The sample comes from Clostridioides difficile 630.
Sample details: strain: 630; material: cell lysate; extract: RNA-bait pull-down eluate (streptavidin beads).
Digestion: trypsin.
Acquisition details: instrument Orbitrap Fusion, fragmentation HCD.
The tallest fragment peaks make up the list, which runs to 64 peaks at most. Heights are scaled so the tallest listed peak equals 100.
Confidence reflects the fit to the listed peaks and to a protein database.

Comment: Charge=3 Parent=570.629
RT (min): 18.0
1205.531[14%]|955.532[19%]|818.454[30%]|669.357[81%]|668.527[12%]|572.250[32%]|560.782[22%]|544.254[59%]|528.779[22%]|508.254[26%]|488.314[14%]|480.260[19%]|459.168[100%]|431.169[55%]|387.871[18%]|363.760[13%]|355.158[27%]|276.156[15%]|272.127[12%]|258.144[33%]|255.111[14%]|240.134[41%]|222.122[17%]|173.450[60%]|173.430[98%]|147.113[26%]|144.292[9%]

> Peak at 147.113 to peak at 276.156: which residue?
Gap 129.043: glutamate (E), residue mass 129.043.

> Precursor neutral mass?
1708.865 Da, where the mass equals 3 times (m/z − 1.00728).

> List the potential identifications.
1. EKDPGDIHSKDLVEK - 99%

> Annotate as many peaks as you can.
669.357 -> y(12)^2; 240.134 -> b(2)-H2O; 258.144 -> b(2); 818.454 -> y(7); 355.158 -> b(3)-H2O; 147.113 -> y(1); 955.532 -> y(8); 276.156 -> y(2); 488.314 -> y(4); 1205.531 -> b(11)-NH3